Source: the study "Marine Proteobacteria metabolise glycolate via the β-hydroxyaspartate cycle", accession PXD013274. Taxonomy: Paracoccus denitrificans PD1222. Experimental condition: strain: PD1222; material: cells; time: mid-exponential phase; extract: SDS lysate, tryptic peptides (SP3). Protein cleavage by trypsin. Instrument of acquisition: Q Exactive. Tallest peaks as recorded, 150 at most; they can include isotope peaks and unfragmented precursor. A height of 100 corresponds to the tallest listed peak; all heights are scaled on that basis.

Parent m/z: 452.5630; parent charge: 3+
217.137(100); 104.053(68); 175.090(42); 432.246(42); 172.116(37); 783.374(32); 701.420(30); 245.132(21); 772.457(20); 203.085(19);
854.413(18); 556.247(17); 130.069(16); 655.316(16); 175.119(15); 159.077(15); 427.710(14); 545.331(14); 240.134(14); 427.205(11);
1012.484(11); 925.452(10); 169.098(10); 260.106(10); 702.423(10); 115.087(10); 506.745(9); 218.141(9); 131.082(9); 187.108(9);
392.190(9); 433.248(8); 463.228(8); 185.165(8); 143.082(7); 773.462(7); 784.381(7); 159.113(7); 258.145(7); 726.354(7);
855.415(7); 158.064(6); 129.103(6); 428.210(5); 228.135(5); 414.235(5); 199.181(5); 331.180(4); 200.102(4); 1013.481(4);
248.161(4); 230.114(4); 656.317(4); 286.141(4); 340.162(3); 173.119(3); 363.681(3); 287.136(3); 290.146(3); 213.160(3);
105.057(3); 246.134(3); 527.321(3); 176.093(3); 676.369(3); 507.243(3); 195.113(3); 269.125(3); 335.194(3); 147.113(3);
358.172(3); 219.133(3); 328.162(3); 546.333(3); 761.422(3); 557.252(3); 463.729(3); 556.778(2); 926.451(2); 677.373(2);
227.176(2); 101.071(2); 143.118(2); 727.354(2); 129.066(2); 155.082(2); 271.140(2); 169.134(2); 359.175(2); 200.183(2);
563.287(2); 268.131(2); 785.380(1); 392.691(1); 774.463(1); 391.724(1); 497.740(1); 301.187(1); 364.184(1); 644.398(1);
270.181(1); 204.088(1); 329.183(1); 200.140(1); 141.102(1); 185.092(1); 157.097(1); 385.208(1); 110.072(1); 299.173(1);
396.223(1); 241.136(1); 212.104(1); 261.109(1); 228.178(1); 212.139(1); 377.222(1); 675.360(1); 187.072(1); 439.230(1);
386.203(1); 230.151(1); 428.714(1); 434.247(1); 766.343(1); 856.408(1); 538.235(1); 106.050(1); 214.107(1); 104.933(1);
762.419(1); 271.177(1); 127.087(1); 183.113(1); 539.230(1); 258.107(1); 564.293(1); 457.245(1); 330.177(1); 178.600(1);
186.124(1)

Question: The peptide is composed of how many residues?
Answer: It has 13 residues.

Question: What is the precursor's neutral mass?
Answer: 1354.667 Da, the result of (m/z minus 1.00728) times 3.

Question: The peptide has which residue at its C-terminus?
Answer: Arginine [R].

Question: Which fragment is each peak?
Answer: 101.071 = int(AG-CO) | 104.053 = M immonium | 105.057 = M immonium 13C | 110.072 = H immonium | 115.087 = int(AA-CO) | 129.066 = int(AG) | 131.082 = int(SA-CO) | 143.082 = int(AA) | 159.077 = int(SA) | 159.113 = int(VS-CO) | 169.098 = int(VS-H2O) | 175.119 = y1 | 185.165 = int(IV-CO) | 187.108 = int(VS) | 200.102 = int(AAG) | 212.104 = int(SAA-H2O) | 213.160 = int(IV) | 214.107 = y3++ | 217.137 = a2 | 218.141 = a2 13C | 228.135 = int(GAV) | 230.114 = int(SAA) | 240.134 = int(VSA-H2O) | 241.136 = int(VSA-H2O) 13C | 245.132 = b2 | 246.134 = b2 13C | 258.145 = int(VSA) | 271.140 = int(AAGA) | 287.136 = int(SAAG) | 290.146 = y2 | 299.173 = int(AGAV) | 328.162 = y5++ | 329.183 = int(VSAA) | 363.681 = y6++ | 364.184 = y6++ 13C | 392.190 = y7++ | 392.691 = y7++ 13C | 427.205 = y3 | 427.710 = y8++ | 428.210 = y8++ 13C | 428.714 = y8++ 13C2 | 463.228 = y9++ | 463.729 = y9++ 13C | 497.740 = y10-H2O++ | 506.745 = y10++ | 507.243 = y10++ 13C | 538.235 = y4-H2O | 556.247 = y4 | 557.252 = y4 13C | 655.316 = y5 | 656.317 = y5 13C | 726.354 = y6 | 727.354 = y6 13C | 766.343 = y7-NH3 | 783.374 = y7 | 784.381 = y7 13C | 785.380 = y7 13C2 | 854.413 = y8 | 855.415 = y8 13C | 925.452 = y9 | 926.451 = y9 13C | 1012.484 = y10 | 1013.481 = y10 13C

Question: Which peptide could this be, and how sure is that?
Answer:
1. MIVSAAGAVEHDR 99%

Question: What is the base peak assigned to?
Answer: m/z 217.137: a2, the first 2 residues (MI), charge 1+, minus CO.

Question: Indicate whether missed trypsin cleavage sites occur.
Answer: There are none.